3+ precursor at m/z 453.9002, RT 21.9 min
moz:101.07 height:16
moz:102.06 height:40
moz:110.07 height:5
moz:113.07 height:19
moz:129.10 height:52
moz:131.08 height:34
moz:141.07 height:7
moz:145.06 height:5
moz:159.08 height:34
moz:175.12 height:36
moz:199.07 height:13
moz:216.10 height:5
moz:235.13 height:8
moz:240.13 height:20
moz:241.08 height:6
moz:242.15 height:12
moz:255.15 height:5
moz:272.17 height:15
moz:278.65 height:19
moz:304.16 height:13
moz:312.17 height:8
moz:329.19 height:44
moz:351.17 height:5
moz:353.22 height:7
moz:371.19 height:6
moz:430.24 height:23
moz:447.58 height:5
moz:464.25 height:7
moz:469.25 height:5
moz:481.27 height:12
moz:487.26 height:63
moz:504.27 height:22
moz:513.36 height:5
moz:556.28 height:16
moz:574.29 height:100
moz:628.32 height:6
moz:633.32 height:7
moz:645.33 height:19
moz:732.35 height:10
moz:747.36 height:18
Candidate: EKLQESASGTGPR, probability 99%
Modifications: none; Formula: C55H94N18O22; Theoretical neutral mass: 1358.6790 Da; Precursor error: -0.2 ppm; Bonds covered: 8 of 12; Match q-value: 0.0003; Taxon: Homo sapiens; Residues whose order the peaks leave open: E1-E5
Fragment assignments: 574.29 [y6], 487.26 [y5], 329.19 [y3], 102.06 [a1], 175.12 [y1], 131.08 [int. SA-CO], 159.08 [int. SA], 430.24 [y4], 240.13 [b2-H2O], 645.33 [y7], 278.65 [y6-H2O++], 101.07 [immonium Q], 556.28 [y6-H2O], 272.17 [y2], 481.27 [b4-H2O], 242.15 [int. LQ], 732.35 [y8], 312.17 [y3-NH3], 235.13 [y5-H2O++], 141.07 [int. SA-H2O], 353.22 [b3-H2O], 371.19 [int. LQE], 628.32 [b5], 255.15 [y2-NH3], 469.25 [y5-H2O], 216.10 [int. ASG], 145.06 [int. SG]

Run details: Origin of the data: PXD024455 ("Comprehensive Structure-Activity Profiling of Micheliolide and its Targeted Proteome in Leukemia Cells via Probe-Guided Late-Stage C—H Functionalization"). Sample from Homo sapiens. Recorded for this sample: strain: M9-ENL1; material: cell lysate; extract: neutravidin pull-down with biotinylated micheliolide probe. The enzyme used for digestion was trypsin. The measurements used Q Exactive Plus as the mass spectrometer and HCD for fragmentation.